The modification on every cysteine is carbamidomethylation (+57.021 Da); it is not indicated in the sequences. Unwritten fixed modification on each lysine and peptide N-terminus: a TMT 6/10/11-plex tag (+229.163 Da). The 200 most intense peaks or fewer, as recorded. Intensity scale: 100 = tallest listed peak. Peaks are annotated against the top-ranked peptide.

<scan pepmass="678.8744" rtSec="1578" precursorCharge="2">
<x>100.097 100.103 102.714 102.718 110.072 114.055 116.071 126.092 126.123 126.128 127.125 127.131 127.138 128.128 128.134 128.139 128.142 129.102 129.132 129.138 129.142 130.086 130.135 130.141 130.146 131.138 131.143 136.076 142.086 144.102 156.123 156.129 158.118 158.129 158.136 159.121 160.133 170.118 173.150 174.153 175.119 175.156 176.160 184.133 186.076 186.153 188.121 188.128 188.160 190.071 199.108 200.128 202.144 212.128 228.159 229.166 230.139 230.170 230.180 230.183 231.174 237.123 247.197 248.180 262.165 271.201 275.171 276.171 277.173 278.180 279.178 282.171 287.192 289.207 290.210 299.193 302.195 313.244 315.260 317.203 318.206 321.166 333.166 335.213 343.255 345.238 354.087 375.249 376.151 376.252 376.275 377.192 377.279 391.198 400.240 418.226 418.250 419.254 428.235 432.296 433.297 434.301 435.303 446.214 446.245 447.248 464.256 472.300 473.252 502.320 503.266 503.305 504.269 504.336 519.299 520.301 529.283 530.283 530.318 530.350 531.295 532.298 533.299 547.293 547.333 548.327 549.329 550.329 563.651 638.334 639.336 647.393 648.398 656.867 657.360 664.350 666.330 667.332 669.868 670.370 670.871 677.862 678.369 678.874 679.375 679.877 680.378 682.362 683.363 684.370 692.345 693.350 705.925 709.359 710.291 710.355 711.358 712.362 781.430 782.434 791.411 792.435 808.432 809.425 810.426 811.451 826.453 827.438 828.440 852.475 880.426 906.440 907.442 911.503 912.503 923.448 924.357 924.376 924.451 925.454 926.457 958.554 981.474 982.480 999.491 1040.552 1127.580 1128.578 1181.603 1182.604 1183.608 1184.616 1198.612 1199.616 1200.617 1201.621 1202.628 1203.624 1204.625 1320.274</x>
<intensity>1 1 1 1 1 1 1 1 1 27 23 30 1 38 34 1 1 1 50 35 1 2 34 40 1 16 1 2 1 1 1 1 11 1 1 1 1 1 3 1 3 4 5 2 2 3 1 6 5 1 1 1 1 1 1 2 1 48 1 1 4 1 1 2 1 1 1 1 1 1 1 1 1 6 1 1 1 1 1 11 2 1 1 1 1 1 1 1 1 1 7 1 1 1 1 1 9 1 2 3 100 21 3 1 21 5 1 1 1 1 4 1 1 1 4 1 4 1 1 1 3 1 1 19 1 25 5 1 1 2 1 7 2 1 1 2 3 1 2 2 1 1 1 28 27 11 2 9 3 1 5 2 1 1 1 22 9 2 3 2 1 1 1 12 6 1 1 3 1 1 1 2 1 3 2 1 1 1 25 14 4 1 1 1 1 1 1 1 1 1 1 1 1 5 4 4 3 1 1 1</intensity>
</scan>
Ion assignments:
376.275 y1+
433.297 y2+
548.327 y3+
647.393 y4+
911.503 y6+
1040.552 y7+
317.203 b1+
446.245 b2+
547.293 b3+
710.355 b4+
809.425 b5+
924.451 b6+
981.474 b7+
530.318 y3-H2O+
531.295 y3-NH3+
428.235 b2-H2O+
529.283 b3-H2O+
692.345 b4-H2O+
791.411 b5-H2O+
906.440 b6-H2O+
289.207 a1+
418.250 a2+
519.299 a3+
682.362 a4+
781.430 a5+
669.868 p-H2O++
678.874 p++
136.076 immonium Y
230.170 whole tag
126.123 reporter
126.128 reporter
127.125 reporter
127.131 reporter
127.138 reporter
128.128 reporter
128.134 reporter
128.139 reporter
128.142 reporter
129.132 reporter
129.138 reporter
129.142 reporter
130.135 reporter
130.141 reporter
130.146 reporter
131.138 reporter
131.143 reporter
231.174 whole tag M+1
290.210 a1+ M+1
318.206 b1+ M+1
377.279 y1+ M+1
419.254 a2+ M+1
434.301 y2+ M+1
435.303 y2+ M+2
447.248 b2+ M+1
520.301 a3+ M+1
530.283 b3-H2O+ M+1
532.298 y3-NH3+ M+1
533.299 y3-NH3+ M+2
549.329 y3+ M+1
550.329 y3+ M+2
648.398 y4+ M+1
670.370 p-H2O++ M+1
670.871 p-H2O++ M+2
679.375 p++ M+1
679.877 p++ M+2
680.378 p++ M+3
683.363 a4+ M+1
684.370 a4+ M+2
693.350 b4-H2O+ M+1
711.358 b4+ M+1
712.362 b4+ M+2
782.434 a5+ M+1
810.426 b5+ M+1
907.442 b6-H2O+ M+1
912.503 y6+ M+1
925.454 b6+ M+1
926.457 b6+ M+2
982.480 b7+ M+1
Likeliest peptide: SETYVN[Deamidated]GK
Confidence in the match: almost certain, 99%
Molecular formula: C54[13C]8H99N11[15N]2O20
Calculated mass: 1355.7338 Da
Source protein: Kinesin-like protein KIF1B (Kif1b, Q60575)

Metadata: Sample organism: Mus musculus. Experimental condition: strain: C57BL/6 background; material: tibialis anterior muscle; health: mixed: healthy and Duchenne muscular dystrophy models; multiplexed genotypes: wild type, mdx, mdx52 (3 mice each); fraction: IEF fraction 24. The digestion used trypsin. Spectra were acquired by HCD fragmentation; the instrument was Q Exactive.